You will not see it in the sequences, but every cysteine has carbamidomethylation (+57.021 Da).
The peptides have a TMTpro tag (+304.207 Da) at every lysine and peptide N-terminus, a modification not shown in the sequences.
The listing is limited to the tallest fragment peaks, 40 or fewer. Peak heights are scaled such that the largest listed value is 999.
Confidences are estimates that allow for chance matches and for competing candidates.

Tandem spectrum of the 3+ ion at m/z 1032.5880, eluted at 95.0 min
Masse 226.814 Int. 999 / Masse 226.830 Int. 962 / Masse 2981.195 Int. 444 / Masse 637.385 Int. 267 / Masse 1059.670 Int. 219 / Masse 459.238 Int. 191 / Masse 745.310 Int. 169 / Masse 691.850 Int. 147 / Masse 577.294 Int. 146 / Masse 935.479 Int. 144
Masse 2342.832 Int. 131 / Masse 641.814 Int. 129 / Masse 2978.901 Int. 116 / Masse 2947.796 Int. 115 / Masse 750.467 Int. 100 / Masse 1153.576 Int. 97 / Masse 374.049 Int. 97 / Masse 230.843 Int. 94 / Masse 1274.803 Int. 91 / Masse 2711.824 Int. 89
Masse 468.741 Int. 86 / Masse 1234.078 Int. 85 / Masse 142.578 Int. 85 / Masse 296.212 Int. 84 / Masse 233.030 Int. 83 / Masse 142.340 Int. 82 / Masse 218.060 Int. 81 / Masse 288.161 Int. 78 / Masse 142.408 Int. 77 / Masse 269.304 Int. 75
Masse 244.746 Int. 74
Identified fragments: 637.385 -> y3 | 750.467 -> y4 | 1059.670 -> y7 | 935.479 -> b7 | 1153.576 -> b9
Interpretation: DGTQGTAFAEVGIVTAITPVLLGEK
Conf.: possible, 60%

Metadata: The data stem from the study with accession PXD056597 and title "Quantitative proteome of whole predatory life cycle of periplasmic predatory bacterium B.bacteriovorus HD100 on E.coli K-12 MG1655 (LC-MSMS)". Taxonomy: Bdellovibrio bacteriovorus HD100. The sample: strain: HD100 and K-12 MG1655; material: cell pellet; genotype: wild type; medium: Ca/HEPES buffer. Digestion enzyme: trypsin. MS instrument: Orbitrap Fusion Lumos.